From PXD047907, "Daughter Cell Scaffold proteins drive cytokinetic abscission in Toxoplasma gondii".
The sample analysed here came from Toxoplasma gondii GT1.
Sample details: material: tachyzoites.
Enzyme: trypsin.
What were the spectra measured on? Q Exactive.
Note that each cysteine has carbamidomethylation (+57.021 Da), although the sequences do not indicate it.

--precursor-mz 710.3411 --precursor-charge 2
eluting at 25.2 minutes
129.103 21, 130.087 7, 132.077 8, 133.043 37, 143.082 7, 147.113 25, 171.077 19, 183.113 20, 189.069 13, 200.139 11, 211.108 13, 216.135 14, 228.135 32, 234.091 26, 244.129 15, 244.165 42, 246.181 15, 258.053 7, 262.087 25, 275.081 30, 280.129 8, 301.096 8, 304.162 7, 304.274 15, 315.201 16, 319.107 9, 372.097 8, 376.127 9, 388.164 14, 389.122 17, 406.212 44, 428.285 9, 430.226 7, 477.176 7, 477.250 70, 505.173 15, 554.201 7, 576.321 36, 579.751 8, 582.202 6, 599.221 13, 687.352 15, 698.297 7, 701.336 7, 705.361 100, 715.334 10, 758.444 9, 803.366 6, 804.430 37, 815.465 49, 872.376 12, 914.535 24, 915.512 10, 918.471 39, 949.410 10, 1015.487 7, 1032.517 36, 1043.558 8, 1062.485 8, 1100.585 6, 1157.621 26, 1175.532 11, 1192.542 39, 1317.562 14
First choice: LNCNNVEVACVK
Confidence in the match: high
Molecular formula: C57H98N18O20S2; Calculated mass: 1418.6646 Da; Backbone bonds with an ion: 10 of 11; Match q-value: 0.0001; From protein: Proteasome subunit alpha type (TGGT1_249590, A0A125YVM8); Position in protein: 212-223; Taxon: Toxoplasma gondii; Observed mass: 1418.668 Da; Order not fixed by the main ion series: L1-N2
Ion assignments: y1-H2O 129.103, y1-NH3 130.087, Imm-C(cam) 133.043, y1 147.113, a2 200.139, b2-NH3 211.108, b2 228.135, y2 246.181, int. NC 275.081, b3 388.164, int. NCN 389.122, y3 406.212, y4 477.250, y5 576.321, b5-NH3 599.221, y6-H2O 687.352, b6-NH3 698.297, precursor-H2O 2+ 701.336, y6 705.361, y7 804.430, y8 918.471, y9-NH3 1015.487, y9 1032.517, y10 1192.542